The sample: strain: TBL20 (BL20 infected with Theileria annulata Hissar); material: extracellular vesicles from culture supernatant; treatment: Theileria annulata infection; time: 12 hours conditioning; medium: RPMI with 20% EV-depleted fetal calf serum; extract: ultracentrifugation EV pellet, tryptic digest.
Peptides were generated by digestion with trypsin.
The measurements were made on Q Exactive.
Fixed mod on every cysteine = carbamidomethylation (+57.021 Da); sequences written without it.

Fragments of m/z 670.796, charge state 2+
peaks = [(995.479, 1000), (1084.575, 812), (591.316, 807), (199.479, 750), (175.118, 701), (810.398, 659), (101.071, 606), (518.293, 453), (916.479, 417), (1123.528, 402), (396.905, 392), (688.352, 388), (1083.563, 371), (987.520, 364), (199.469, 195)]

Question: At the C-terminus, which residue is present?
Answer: That is arginine (R).

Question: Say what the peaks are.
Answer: 175.118 y1 +R, 518.293 y4 +TIE, 810.398 y6 +YE, 995.479 y8 +GQ, 1123.528 y9 +Q, 101.071 imm(Q)

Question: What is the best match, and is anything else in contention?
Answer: GCQGQYETIER
Confidence: high, 99%

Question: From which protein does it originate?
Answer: TBC1 domain family member 10A (TBC1D10A, F1MB46), residues 357 to 367.

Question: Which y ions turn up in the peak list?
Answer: y1, y4, y6, y8 and y9.